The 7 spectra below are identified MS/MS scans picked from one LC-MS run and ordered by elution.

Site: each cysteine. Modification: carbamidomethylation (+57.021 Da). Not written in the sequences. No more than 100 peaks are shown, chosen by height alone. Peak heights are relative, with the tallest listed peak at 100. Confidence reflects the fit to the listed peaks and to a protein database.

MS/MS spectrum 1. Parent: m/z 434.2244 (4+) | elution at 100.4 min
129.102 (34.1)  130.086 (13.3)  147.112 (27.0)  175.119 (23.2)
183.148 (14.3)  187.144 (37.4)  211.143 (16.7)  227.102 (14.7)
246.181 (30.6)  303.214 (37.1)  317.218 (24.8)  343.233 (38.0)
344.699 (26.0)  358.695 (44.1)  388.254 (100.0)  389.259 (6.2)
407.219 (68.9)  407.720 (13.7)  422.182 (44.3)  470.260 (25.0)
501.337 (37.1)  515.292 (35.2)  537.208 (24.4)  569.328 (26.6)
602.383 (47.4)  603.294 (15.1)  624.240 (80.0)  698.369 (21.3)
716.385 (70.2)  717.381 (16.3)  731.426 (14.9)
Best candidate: HVHATGIPLALSDSCR (fairly confident)
Annotated peaks:
175.119 → y1
422.182 → y3
537.208 → y4
624.240 → y5
603.294 → b6
716.385 → b7
358.695 → b7++
407.219 → b8++
698.369 → b7-H2O
407.720 → b8++ 13C
Apparently also in the isolation window: KTLPEETLAAVK (3+, m/z 433.92): y1 147.112, y2 246.181, y3 317.218, b3 343.233, y4 388.254, y5 501.337, b5 569.328, y6 602.383, y7 731.426

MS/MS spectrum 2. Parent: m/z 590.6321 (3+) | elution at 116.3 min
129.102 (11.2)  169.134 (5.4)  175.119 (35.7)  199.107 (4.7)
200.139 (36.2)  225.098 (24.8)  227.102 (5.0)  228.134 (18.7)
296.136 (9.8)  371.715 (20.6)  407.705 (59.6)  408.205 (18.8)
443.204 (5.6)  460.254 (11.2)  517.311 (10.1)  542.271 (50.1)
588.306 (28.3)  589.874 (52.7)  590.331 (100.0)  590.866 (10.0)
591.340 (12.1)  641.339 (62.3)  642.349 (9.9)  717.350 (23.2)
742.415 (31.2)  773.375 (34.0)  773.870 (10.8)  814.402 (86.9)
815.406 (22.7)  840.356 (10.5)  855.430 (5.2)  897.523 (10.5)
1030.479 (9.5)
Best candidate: SHAFVVVDTPEQAVDR (confident)
Annotated peaks:
175.119 → y1
460.254 → y4
588.306 → y5
717.350 → y6
814.402 → y7
407.705 → y7++
1030.479 → y9
225.098 → b2
296.136 → b3
443.204 → b4
542.271 → b5
641.339 → b6
855.430 → b8
199.107 → internal TP
227.102 → internal PE
408.205 → y7++ 13C
815.406 → y7 13C

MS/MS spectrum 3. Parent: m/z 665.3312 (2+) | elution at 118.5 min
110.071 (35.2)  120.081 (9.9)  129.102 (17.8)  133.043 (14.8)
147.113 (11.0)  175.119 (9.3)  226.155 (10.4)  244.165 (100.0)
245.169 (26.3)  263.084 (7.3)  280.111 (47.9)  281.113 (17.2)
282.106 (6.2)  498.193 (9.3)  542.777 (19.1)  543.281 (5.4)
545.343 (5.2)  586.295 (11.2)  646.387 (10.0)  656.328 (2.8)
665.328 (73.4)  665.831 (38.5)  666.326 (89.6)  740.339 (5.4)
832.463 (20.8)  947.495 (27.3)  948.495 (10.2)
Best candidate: ASSHDWTGLSLR (confident)
Annotated peaks:
175.119 → y1
545.343 → y5
646.387 → y6
832.463 → y7
947.495 → y8
542.777 → y9++
586.295 → y10++
498.193 → b5
656.328 → parent-H2O++
665.328 → parent++
110.071 → imm H
543.281 → y9++ 13C
665.831 → parent++ 13C
948.495 → y8 13C

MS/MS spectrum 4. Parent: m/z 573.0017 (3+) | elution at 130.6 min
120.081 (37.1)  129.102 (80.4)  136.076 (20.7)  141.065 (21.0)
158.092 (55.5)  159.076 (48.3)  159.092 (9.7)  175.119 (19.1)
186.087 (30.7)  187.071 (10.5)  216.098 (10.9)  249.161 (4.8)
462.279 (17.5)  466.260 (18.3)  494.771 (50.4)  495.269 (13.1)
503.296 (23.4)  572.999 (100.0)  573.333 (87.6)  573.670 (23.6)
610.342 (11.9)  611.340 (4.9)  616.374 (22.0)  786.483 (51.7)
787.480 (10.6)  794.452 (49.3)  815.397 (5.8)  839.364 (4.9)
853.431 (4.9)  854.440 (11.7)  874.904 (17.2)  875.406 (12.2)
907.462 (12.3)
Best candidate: LRDALPGAHGLLGASLR (fairly confident)
Annotated peaks:
175.119 → y1
503.296 → y5
616.374 → y6
786.483 → y8
462.279 → y9++
794.452 → b8
466.260 → b9++
494.771 → b10++
158.092 → y1-NH3
572.999 → parent+++
141.065 → internal AS-H2O
159.076 → internal AS
187.071 → internal DA
216.098 → internal GAS
495.269 → b10++ 13C
573.333 → parent+++ 13C
573.670 → parent+++ 13C2
787.480 → y8 13C

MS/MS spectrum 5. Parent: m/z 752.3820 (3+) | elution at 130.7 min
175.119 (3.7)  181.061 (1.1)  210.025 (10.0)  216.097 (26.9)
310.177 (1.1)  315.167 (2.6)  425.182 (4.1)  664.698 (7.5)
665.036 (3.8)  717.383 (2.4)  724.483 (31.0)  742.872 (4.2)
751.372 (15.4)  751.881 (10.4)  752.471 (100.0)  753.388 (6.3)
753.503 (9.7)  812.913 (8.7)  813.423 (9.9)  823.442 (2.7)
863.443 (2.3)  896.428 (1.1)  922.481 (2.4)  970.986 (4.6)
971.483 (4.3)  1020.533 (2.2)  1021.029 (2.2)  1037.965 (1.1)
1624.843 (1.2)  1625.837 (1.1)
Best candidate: SQVTNTPYEALEVGQKAEYK (fairly confident)
Annotated peaks:
310.177 → y2
823.442 → y7
922.481 → y8
1624.843 → y14
812.913 → y14++
863.443 → y15++
970.986 → y17++
1020.533 → y18++
216.097 → b2
315.167 → b3
971.483 → y17++ 13C
1021.029 → y18++ 13C
1625.837 → y14 13C

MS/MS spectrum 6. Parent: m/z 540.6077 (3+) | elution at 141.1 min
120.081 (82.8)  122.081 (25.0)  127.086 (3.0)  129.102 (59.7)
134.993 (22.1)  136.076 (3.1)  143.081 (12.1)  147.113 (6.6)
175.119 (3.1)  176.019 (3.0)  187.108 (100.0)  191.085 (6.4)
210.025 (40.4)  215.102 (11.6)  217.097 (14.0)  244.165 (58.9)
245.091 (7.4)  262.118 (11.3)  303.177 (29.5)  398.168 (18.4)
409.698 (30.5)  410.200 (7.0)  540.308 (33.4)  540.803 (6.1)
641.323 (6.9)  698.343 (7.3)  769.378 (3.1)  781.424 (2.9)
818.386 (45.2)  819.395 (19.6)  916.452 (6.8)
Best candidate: DVDFKVFAGPANDPK (confident)
Annotated peaks:
147.113 → y1
244.165 → y2
641.323 → y6
698.343 → y7
769.378 → y8
916.452 → y9
215.102 → b2
129.102 → y1-H2O
187.108 → a2
398.168 → internal PAND
120.081 → imm F

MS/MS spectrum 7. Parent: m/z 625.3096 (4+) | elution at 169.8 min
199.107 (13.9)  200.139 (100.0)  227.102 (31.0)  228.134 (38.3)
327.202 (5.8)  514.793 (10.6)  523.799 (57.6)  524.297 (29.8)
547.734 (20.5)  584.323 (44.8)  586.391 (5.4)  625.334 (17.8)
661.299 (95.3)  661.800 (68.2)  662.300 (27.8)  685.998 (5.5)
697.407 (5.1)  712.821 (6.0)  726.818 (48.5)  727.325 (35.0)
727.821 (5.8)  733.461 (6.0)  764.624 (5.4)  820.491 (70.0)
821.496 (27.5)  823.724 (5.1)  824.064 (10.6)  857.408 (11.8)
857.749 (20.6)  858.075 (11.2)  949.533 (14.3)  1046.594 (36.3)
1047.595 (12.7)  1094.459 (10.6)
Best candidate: NIVDGDHRMEPGMPESFNVLIK (fairly confident)
Annotated peaks:
586.391 → y5
733.461 → y6
820.491 → y7
949.533 → y8
1046.594 → y9
523.799 → y9++
228.134 → b2
327.202 → b3
661.299 → b12++
726.818 → b13++
514.793 → y9-H2O++
200.139 → a2
199.107 → internal EP-CO
227.102 → internal EP
524.297 → y9++ 13C
661.800 → b12++ 13C
662.300 → b12++ 13C2
727.325 → b13++ 13C
727.821 → b13++ 13C2
821.496 → y7 13C
1047.595 → y9 13C

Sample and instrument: The sample was obtained from Pseudomonas putida KT2440. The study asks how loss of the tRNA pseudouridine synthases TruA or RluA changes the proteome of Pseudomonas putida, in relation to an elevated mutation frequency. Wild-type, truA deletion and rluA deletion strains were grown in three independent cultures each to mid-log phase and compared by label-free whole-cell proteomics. Sample conditions: strain: PaW85 (KT2440 isogenic); material: whole cells; genotype: truA deletion; medium: M9 glucose + casamino acids; time: mid-log phase. The peptides result from digestion with trypsin. For these measurements the instrument was LTQ Orbitrap XL.